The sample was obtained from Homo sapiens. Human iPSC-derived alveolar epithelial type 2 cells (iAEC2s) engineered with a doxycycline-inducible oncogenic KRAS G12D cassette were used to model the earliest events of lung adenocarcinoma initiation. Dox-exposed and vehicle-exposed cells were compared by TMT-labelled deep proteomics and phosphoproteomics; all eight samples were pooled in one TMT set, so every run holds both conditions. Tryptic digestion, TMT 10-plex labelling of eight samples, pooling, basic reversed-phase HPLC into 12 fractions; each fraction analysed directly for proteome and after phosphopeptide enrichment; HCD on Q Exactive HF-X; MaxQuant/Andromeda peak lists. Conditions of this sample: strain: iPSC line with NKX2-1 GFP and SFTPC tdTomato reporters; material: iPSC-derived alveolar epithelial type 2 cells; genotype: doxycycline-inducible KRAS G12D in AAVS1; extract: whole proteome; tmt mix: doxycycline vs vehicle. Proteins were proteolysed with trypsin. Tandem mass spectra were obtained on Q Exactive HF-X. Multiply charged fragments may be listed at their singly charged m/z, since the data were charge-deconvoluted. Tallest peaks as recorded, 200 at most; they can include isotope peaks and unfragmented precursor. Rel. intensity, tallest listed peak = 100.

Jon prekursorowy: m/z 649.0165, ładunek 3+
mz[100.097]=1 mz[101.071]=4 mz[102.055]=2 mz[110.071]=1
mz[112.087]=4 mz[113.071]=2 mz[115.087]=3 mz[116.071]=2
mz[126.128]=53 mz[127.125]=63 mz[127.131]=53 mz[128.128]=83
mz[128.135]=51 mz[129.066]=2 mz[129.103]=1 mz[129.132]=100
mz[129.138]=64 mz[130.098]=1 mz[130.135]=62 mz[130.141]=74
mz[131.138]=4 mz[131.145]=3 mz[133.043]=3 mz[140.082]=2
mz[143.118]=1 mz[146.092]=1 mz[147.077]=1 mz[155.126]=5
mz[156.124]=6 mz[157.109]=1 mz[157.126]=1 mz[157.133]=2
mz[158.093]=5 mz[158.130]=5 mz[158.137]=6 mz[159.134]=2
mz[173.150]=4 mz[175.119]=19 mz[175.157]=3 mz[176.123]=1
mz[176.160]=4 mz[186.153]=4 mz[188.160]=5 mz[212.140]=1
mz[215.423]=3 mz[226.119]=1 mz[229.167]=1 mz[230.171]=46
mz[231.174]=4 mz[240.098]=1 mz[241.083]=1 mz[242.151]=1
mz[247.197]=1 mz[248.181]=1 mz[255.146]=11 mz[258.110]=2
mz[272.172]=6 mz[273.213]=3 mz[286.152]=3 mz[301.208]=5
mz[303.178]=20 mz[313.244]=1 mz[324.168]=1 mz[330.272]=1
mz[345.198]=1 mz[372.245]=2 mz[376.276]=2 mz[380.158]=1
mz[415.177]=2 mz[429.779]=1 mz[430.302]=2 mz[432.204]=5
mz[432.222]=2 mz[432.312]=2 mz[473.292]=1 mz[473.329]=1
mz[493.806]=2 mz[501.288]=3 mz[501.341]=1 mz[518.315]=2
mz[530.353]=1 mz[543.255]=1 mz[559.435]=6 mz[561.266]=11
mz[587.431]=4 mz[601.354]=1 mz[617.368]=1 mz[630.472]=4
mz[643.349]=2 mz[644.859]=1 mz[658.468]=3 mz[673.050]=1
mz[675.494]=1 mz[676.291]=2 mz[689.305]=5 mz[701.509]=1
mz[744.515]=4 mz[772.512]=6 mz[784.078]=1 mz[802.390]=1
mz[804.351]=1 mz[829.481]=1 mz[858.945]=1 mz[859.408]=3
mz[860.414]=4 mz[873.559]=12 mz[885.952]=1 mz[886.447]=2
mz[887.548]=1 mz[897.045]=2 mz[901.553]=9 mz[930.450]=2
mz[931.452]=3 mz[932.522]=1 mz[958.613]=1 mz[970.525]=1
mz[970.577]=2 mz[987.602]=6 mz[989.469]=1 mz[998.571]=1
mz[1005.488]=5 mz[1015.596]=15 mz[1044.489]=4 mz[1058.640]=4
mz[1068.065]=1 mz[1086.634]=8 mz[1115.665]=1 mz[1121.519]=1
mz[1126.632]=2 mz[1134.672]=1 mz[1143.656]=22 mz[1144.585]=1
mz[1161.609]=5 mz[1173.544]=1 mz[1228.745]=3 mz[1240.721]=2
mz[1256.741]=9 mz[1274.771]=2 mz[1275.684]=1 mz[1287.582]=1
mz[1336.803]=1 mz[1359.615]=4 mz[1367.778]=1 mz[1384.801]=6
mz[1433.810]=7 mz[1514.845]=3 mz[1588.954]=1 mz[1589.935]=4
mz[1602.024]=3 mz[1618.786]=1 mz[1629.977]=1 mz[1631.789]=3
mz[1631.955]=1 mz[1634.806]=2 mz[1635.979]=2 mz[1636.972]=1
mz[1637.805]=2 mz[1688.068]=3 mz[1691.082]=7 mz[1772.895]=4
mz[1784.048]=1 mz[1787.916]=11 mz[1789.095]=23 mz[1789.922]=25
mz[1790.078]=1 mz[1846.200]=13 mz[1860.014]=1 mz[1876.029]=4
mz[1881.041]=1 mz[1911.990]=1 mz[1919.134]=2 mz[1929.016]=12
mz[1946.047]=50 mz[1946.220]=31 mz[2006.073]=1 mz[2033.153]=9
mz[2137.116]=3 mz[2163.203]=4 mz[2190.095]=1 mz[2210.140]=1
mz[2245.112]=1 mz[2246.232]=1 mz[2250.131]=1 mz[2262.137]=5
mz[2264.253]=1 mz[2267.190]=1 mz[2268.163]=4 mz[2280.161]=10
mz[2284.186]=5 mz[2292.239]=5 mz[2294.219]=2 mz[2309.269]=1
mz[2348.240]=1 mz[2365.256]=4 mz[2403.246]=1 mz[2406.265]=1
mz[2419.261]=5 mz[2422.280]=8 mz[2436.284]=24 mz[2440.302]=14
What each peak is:
* 175.119 = y1
* 272.172 = y2
* 432.204 = y3
* 689.305 = y5
* 802.390 = y6
* 859.408 = y7
* 930.450 = y8
* 1044.489 = y9
* 1173.544 = y10
* 1287.582 = y11
* 587.431 = b1
* 658.468 = b2
* 772.512 = b3
* 901.553 = b4
* 1015.596 = b5
* 1086.634 = b6
* 1143.656 = b7
* 1256.741 = b8
* 1384.801 = b9
* 157.109 = y1-H2O
* 158.093 = y1-NH3
* 255.146 = y2-NH3
* 415.177 = y3-NH3
* 998.571 = b5-NH3
* 1126.632 = b7-NH3
* 1367.778 = b9-NH3
* 559.435 = a1
* 630.472 = a2
* 744.515 = a3
* 873.559 = a4
* 987.602 = a5
* 1058.640 = a6
* 1115.665 = a7
* 1228.745 = a8
* 643.349 = prec-NH3+++
* 242.151 = int AGL
* 101.071 = Imm-Q
* 102.055 = Imm-E
* 112.087 = Imm-R-NH3
* 133.043 = Imm-C(cam)
* 230.171 = tag ion
* 126.128 = reporter
* 127.125 = reporter
* 127.131 = reporter
* 128.128 = reporter
* 128.135 = reporter
* 129.132 = reporter
* 129.138 = reporter
* 130.135 = reporter
* 130.141 = reporter
* 131.138 = reporter
* 131.145 = reporter
* 176.123 = y1 isotope
* 231.174 = tag ion isotope
Best match: [+229.1629]-K[+229.1629]ANENAGLQEC[+57.0215]PR
Certainty: secure
Monoisotopic mass: 1944.0253 Da | Bonds covered: 12 of 12 | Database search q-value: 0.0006 | From protein: Protein fantom (RPGRIP1L, Q68CZ1) | Residues: 163-175 | Protein's organism: Homo sapiens | Measured neutral mass: 1944.028 Da